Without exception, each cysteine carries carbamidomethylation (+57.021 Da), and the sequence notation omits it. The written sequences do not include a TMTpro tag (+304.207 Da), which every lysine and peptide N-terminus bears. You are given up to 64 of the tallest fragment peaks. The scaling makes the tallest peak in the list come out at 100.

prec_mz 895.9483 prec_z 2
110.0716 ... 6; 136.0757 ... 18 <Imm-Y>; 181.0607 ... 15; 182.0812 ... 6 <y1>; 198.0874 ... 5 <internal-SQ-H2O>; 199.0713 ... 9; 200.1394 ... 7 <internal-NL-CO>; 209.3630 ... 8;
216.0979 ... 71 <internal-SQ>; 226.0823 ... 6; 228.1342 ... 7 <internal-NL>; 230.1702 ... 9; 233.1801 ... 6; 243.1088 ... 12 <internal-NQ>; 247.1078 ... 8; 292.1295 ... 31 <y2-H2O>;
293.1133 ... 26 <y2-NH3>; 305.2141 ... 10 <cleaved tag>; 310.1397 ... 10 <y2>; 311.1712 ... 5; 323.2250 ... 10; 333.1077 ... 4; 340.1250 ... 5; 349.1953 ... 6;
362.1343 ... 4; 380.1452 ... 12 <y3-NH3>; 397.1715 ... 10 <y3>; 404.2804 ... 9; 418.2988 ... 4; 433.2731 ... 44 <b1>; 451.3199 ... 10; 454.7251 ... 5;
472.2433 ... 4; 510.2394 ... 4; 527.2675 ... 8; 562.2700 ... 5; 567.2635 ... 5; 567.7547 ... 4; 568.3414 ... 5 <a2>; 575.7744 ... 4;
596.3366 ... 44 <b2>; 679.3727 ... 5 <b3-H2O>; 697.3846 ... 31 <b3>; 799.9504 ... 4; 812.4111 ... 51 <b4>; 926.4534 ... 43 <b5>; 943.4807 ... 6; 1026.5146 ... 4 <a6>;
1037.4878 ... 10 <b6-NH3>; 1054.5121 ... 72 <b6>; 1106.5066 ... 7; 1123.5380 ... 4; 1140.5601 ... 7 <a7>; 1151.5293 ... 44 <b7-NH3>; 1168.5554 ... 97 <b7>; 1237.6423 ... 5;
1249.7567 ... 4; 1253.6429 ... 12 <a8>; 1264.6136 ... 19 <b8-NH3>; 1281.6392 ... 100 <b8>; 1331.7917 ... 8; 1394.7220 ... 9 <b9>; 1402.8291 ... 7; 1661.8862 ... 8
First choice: QYTDNQNLISQY (prob. 99%)
PTMs: only the fixed ones; Formula: C72[13C]7H120N18[15N]2O27; Calculated mass: 1789.8807 Da; Error: +0.7 ppm; Intensity explained: 79%; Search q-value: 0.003; From protein: Fibrinogen beta chain (FGB, A0A9F2RBZ6)

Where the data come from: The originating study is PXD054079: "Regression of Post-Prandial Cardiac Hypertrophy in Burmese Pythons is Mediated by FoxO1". The sample was sourced from Python bivittatus. Sample conditions: material: heart ventricle tissue; mixed: pooled feeding timepoints (TMT multiplex). Digestion was done with trypsin. Tandem mass spectra were obtained on Q Exactive HF-X. Where isotope peaks gave a fragment's charge, it was converted to its singly charged m/z.